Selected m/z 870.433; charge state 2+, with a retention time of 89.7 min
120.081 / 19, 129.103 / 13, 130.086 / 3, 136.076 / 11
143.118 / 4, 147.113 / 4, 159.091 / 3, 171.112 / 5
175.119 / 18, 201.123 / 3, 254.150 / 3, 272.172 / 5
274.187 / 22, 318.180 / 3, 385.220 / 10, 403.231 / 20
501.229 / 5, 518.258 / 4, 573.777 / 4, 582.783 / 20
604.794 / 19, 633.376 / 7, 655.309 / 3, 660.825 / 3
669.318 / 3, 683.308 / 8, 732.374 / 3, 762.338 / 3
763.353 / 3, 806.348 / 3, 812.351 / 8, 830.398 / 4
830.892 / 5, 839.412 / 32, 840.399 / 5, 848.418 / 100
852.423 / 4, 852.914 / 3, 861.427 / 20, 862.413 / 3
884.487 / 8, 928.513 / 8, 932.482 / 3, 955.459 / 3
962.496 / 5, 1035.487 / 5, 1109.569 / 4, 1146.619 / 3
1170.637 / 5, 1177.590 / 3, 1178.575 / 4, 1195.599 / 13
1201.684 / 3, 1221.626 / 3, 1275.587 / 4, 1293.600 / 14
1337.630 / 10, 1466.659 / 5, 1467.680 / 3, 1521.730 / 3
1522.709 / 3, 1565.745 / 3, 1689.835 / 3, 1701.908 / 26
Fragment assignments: 274.187 y2+, 861.427 precursor-H2O++, 403.231 y3+, 120.081 Imm-F, 175.119 y1+, 385.220 y3-H2O+, 1337.630 b12+, 928.513 y8+, 683.308 b6+, 812.351 b7+, 1466.659 b13+, 1170.637 y10+, 501.229 y4-NH3+, 171.112 b2+, 143.118 a2+, 518.258 y4+, 1565.745 b14+, 318.180 b3+
Possible peptides:
#1 AVFVDLEPTVIDEVR with a potassium ion in place of a proton (+37.956 Da) (unlocalised)	strong, 90%

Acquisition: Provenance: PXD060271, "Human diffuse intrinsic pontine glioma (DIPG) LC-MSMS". Sample species: Homo sapiens. The study examines how H3.3K27M oncohistones drive CREB5/ID1 expression to sustain stem-like states in diffuse intrinsic pontine glioma (DIPG) cells, and how CREB5 works with the chromatin remodeler BRG1. This dataset is an anti-Flag immunoprecipitation mass spectrometry experiment in DIPG cells, comparing a Flag-tagged bait with an empty vector control. Sample details: material: cells; extract: anti-Flag immunoprecipitation. Proteolytic enzyme: trypsin. Instrument: Q Exactive HF, HCD.